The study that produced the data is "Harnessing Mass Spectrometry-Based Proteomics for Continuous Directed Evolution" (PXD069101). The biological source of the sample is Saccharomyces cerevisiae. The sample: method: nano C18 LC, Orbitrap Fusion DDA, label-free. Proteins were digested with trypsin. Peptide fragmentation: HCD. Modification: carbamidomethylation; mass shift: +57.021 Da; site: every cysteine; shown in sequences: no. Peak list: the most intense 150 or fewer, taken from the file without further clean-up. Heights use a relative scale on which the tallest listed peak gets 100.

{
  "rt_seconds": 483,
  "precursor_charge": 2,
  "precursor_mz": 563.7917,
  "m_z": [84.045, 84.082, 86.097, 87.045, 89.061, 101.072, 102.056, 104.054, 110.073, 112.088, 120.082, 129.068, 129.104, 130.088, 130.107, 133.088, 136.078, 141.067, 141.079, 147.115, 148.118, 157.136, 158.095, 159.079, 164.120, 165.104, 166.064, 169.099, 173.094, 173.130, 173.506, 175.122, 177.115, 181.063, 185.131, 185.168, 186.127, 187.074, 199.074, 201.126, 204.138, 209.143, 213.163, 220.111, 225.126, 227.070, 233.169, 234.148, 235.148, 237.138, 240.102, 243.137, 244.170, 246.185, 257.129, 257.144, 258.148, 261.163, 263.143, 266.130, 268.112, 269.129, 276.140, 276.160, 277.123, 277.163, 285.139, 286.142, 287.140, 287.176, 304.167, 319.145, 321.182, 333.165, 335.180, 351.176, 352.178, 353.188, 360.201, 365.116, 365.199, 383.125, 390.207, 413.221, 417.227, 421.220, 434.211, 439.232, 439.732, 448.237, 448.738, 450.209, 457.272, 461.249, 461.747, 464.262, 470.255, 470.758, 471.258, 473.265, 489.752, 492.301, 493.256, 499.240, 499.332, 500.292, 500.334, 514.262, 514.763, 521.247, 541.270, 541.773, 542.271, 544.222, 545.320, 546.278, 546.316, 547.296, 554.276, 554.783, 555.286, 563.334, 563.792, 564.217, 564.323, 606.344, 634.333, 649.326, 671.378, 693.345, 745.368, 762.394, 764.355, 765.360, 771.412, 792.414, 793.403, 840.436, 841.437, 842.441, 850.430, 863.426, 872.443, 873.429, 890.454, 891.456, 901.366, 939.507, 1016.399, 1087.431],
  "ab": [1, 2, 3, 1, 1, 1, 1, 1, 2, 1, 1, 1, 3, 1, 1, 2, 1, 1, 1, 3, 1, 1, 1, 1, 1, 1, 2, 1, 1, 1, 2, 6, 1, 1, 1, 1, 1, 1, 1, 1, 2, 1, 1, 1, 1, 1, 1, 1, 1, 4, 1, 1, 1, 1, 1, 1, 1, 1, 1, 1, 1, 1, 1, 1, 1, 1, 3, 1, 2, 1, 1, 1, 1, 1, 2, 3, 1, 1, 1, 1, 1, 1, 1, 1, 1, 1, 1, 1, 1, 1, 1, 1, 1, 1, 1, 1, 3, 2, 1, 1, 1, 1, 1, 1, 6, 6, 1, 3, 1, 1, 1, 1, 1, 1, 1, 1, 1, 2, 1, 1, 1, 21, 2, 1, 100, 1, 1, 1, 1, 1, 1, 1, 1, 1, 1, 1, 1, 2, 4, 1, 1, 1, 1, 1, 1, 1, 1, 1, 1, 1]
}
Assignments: 84.045: immonium Q-NH3; 84.082: immonium K-NH3; 86.097: immonium L/I; 101.072: immonium Q; 104.054: immonium M; 110.073: immonium H; 129.104: y1-H2O+; 130.088: y1-NH3+; 130.107: y1-H2O+ M+1; 147.115: y1+; 148.118: y1+ M+1; 186.127: y2-H2O+; 204.138: y2+; 209.143: a2+; 237.138: b2+; 335.180: y3+; 365.199: b3+; 450.209: y4+; 493.256: b4+; 514.262: y9++; 514.763: y9++ M+1; 521.247: y5+; 555.286: prec-NH3++; 563.792: prec++; 606.344: b5+; 634.333: y6+; 745.368: y7-NH3+; 762.394: y7+; 792.414: b7+; 872.443: y8-H2O+; 873.429: y8-NH3+; 890.454: y8+; 891.456: y8+ M+1
ID: VHQQIADMGK - high, 99%
Calculated mass: 1125.5601 Da
Precursor error: +7.8 ppm
Intensity explained: 15%
Cleavages seen: 9 of 9
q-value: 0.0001
Protein: Sulfite reductase [NADPH] subunit beta (MET5, P47169)
Protein's organism: Saccharomyces cerevisiae
Precursor neutral mass: 1125.569 Da